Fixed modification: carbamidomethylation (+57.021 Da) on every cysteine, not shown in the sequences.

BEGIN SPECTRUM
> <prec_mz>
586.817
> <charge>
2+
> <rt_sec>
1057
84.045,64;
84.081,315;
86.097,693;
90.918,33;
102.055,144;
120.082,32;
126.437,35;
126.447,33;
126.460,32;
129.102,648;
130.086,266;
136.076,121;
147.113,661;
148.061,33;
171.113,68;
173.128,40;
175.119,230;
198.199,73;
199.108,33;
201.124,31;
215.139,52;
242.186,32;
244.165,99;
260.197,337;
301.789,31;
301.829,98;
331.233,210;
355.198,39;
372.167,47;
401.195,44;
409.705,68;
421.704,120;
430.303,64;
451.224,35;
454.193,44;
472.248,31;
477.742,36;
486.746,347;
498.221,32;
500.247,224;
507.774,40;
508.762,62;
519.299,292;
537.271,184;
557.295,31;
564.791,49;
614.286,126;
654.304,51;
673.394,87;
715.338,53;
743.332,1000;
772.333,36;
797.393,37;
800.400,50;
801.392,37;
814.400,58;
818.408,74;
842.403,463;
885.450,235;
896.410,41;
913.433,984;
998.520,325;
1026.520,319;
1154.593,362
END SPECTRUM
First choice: RDIDNEVALK
Conf.: 0.99
Chemical formula: C49H85N15O18; Calculated mass: 1171.6197 Da; Intensity explained: 70%; Cleavages seen: 7 of 9; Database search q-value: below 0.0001; Source protein: DNA polymerase (SMACR_02144, A0A8S8ZW90); Taxon: Sordaria macrospora; Measured neutral mass: 1171.619 Da
Peaks accounted for:
* 147.113 = y1
* 260.197 = y2
* 331.233 = y3
* 430.303 = y4
* 673.394 = y6
* 508.762 = y9++
* 500.247 = b4
* 614.286 = b5
* 743.332 = b6
* 372.167 = b6++
* 842.403 = b7
* 421.704 = b7++
* 913.433 = b8
* 1026.520 = b9
* 129.102 = y1-H2O
* 130.086 = y1-NH3
* 242.186 = y2-H2O
* 998.520 = y9-H2O
* 896.410 = b8-NH3
* 472.248 = a4
* 715.338 = a6
* 814.400 = a7
* 171.113 = internal VA
* 84.045 = imm E-H2O
* 84.081 = imm K-NH3
* 86.097 = imm L/I
* 102.055 = imm E

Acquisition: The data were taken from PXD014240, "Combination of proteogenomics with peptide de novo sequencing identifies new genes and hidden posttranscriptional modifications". Species sampled: Sordaria macrospora. Sample details: strain: R19027 (wild type); genotype: wild type; genome: PRJNA391581; material: mycelium; time: 7 days; medium: BMM liquid medium; method: trypsin digestion, pH 8. Digestion of the proteins employed trypsin.